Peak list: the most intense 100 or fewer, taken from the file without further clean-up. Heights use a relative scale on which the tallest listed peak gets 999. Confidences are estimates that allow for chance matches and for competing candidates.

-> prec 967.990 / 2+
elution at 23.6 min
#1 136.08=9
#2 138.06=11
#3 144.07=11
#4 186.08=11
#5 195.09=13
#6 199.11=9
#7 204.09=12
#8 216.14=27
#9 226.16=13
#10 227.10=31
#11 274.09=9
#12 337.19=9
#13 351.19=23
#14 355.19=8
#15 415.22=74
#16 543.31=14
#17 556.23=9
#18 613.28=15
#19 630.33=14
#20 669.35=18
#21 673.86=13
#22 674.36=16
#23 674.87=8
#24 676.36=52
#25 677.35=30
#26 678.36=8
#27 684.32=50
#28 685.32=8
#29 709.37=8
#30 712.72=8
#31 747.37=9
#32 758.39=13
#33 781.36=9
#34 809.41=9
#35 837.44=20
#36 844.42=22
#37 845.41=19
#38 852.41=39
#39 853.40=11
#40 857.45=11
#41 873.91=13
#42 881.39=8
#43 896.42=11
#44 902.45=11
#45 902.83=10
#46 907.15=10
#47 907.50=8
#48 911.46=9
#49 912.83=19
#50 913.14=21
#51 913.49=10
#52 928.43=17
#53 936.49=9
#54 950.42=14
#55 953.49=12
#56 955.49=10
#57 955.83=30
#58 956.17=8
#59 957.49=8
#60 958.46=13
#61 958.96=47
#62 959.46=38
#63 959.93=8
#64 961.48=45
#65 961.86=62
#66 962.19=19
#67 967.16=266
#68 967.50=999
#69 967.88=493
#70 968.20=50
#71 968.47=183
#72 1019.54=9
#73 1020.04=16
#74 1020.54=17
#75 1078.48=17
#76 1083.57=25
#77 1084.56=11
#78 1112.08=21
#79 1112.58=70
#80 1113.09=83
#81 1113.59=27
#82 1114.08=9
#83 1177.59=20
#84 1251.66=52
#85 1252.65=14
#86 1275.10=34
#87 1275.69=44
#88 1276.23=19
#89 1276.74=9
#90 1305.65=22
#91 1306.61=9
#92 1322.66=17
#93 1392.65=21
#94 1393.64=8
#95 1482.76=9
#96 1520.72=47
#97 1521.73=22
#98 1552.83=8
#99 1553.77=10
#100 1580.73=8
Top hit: KPEEEAPAPEVGASKPEGI
Match probability: 0.99
Calculated mass: 1933.9633 Da | Matched intensity: 18% | Protein match: Vitronectin (VTN, P04004) | Position in protein: 117-135 | Organism: Homo sapiens | Measured neutral mass: 1933.965 Da
Labelled peaks: b2 = 226.16; b3-H2O = 337.19; b3 = 355.19; y4 = 415.22; y5 = 543.31; internal-PEEEA = 556.23; b5 = 613.28; y6 = 630.33; b6 = 684.32; b6 isotope = 685.32; y8 = 758.39; b7 = 781.36; b16^2+ = 809.41; b8 = 852.41; y9 = 857.45; b17^2+ = 873.91; b18^2+ = 902.45; parent-H2O^2+ = 958.96; parent-H2O^2+ isotope = 959.46; b10 = 1078.48; y11 = 1083.57; y11 isotope = 1084.56; b11 = 1177.59; y13 = 1251.66; y13 isotope = 1252.65; b13 = 1305.65; y14 = 1322.66; b14 = 1392.65; b14 isotope = 1393.64; b15 = 1520.72; b15 isotope = 1521.73; y16 = 1580.73

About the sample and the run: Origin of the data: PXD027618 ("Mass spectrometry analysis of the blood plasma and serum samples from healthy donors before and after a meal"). Derived from Homo sapiens. Sample details: material: blood serum; clinical group: healthy; extract: endogenous peptides (below 10 kDa ultrafiltrate, C18 desalted). The experiment did not involve protease digestion of the sample. Spectra from Q Exactive HF.